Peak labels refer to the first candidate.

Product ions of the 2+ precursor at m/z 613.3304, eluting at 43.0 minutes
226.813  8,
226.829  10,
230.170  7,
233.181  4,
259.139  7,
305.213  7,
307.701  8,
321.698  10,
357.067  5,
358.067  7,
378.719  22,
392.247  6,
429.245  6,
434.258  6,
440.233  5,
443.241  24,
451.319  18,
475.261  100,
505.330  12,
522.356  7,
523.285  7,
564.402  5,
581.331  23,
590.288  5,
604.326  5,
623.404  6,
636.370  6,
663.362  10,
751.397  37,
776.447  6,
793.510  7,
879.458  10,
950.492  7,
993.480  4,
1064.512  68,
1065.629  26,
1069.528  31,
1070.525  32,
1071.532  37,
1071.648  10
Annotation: y2-NH3+ 259.139 | intact tag 305.213 | b1+ 392.247 | y5+ 475.261 | b2+ 523.285 | y6+ 590.288 | prec-H2O++ 604.326 | b3+ 636.370 | b4+ 751.397 | b6+ 879.458 | b7+ 950.492
Proposed peptide: (+304.21)-SMIDAGATR (confidence 98%)
Modifications: a TMTpro tag on the N-terminus; Mass error: +0.4 ppm; Intensity explained: 31%; Organism: Bdellovibrio bacteriovorus

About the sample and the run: The sample material stems from Bdellovibrio bacteriovorus HD100. Sample conditions: strain: HD100 and K-12 MG1655; material: cell pellet; genotype: wild type; medium: Ca/HEPES buffer. The digest was prepared with trypsin. Measurements were performed with Orbitrap Fusion Lumos as the instrument.